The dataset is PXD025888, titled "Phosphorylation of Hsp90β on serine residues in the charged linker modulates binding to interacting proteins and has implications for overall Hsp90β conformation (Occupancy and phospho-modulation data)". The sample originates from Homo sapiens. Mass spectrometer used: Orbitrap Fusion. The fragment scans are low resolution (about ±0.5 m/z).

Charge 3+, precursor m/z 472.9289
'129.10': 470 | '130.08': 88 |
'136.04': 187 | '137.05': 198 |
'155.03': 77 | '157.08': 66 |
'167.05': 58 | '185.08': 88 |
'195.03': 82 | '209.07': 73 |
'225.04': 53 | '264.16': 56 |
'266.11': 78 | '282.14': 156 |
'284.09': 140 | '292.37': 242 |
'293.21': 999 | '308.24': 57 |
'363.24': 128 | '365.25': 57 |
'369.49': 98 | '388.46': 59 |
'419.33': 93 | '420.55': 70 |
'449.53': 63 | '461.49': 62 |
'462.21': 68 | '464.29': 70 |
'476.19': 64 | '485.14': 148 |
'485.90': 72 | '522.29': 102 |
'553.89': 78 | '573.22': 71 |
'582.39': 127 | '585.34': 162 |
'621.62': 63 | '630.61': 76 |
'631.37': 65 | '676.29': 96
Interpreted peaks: a2 (129.10) | b2 (157.08) | y1-H2O (167.05) | y1 (185.08) | y2-H2O (264.16) | y2 (282.14) | y4++ or b4-H2O (293.21) | b10++ or y8++ (485.14) | y9++ (553.89) | y10++ (582.39) | y4 (585.34)
Shortlist:
- GVPGHAVVDHR[Label:13C(6)15N(4)]PR[Label:13C(6)15N(4)] | 99%
Chemical formula: C48[13C]12H97N15[15N]8O16
Precursor error: -0.0 ppm
Share of listed intensity explained: 48%
Bond coverage: 6 of 12
Protein: RNA-binding protein 26 (RBM26, Q5T8P6)
Location: 879-891
Protein's organism: Homo sapiens
Stretches of unproven order: G1-V2, H5-D9, H10-R11